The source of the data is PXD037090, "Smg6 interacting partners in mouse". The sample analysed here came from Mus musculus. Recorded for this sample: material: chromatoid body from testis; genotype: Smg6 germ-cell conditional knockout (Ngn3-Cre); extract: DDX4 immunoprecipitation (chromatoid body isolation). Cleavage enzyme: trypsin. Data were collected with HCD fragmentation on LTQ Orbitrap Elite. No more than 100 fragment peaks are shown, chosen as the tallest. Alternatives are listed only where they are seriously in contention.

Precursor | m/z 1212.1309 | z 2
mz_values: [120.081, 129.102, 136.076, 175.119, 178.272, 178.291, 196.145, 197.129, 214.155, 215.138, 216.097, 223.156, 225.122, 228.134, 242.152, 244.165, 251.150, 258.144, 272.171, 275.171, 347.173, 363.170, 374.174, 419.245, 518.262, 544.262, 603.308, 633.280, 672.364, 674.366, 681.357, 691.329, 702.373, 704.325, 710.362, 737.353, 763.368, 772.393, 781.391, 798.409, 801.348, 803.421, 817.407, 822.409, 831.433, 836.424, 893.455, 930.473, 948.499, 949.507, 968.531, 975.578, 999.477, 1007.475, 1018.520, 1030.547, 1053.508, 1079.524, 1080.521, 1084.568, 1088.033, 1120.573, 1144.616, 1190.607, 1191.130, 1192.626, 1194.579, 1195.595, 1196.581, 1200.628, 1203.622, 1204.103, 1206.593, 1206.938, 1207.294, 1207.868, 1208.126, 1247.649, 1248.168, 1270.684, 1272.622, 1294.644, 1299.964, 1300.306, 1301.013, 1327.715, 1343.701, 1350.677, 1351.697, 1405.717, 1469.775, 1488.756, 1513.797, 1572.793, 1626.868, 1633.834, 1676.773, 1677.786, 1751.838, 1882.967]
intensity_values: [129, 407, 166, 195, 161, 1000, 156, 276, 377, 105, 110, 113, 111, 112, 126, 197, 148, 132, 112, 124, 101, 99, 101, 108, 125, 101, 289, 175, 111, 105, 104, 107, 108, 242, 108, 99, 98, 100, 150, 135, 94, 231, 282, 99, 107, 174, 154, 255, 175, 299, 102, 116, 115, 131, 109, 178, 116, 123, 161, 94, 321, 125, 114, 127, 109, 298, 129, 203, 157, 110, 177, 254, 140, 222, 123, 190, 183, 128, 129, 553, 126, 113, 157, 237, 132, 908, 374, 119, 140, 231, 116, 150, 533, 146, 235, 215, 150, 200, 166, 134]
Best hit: TIDVDFVDINVGC[Carbamidomethyl]PIDLVYKK
Confidence: good
Modifications: carbamidomethylation on C13
Precursor mass error: +0.8 ppm
From protein: tRNA-dihydrouridine(47) synthase [NAD(P)(+)]-like (Dus3l, Q91XI1)
Location: 371-391
Protein's organism: Mus musculus
Order not fixed by the main ion series: T1-I2, D3-D5, D8-I9, N10-V11, G12-C13, P14-K21
Fragment annotation:
120.081  immonium F
129.102  y_1-H2O
136.076  immonium Y
197.129  b_2-H2O
215.138  b_2
544.262  b_5
691.329  b_6
772.393  b_7-H2O
975.578  y_8
1018.520  b_9
1192.626  y_10
1203.622  prec-NH3^2
1633.834  y_14